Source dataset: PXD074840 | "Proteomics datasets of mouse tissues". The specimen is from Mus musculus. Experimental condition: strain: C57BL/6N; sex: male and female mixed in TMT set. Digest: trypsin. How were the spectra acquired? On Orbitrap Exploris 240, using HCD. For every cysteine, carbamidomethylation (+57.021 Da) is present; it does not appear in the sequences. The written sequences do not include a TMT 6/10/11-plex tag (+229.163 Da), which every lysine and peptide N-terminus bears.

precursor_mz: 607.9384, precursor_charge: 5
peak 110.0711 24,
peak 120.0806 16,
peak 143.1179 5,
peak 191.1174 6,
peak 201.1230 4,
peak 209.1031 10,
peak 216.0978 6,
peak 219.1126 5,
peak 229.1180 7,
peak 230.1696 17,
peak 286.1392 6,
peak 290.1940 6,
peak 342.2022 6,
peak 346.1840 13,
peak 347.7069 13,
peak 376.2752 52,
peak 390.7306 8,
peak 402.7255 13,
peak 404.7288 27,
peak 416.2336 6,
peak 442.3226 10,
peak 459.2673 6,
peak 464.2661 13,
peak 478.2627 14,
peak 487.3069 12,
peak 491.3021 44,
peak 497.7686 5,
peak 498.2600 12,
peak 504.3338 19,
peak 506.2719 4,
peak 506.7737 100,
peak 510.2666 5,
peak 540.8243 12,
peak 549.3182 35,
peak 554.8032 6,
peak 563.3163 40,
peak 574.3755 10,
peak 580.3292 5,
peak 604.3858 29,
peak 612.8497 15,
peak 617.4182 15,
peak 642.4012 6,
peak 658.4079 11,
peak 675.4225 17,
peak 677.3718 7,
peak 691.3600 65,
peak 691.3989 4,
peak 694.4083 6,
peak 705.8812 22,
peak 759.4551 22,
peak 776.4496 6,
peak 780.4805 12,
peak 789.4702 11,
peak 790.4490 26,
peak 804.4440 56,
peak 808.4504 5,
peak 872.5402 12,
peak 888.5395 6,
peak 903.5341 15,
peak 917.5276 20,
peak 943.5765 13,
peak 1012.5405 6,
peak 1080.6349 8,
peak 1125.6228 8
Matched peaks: {"110.0711": "H immonium", "120.0806": "F immonium", "201.1230": "int(TV)", "209.1031": "int(HA)", "229.1180": "int(VE)", "230.1696": "whole tag", "286.1392": "int(VEG)", "290.1940": "b3²⁺", "342.2022": "int(IVE)", "347.7069": "b4²⁺", "376.2752": "y1", "404.7288": "b5²⁺", "442.3226": "b2", "478.2627": "b6²⁺", "487.3069": "y2-NH3", "497.7686": "b7-H2O²⁺", "498.2600": "b7-NH3²⁺", "504.3338": "y2", "506.7737": "b7²⁺", "540.8243": "y8²⁺", "554.8032": "b8-NH3²⁺", "563.3163": "b8²⁺", "612.8497": "b9²⁺", "658.4079": "y4", "677.3718": "b10²⁺", "691.3989": "y11²⁺", "694.4083": "b4", "705.8812": "b11²⁺", "759.4551": "y5", "808.4504": "b5", "872.5402": "y6", "943.5765": "y7", "1012.5405": "b7", "1080.6349": "y8", "1125.6228": "b8"}
Shortlist:
1. VIHDNFGIVEGLMTTVHAITAT[-18.0106]QK	leaning, 75%
2. VIHDNFGIVEGLMTTVHAIT[-18.0106]ATQK	doubtful, 10%
Localization is not certain.
Precursor neutral mass: 3034.656 Da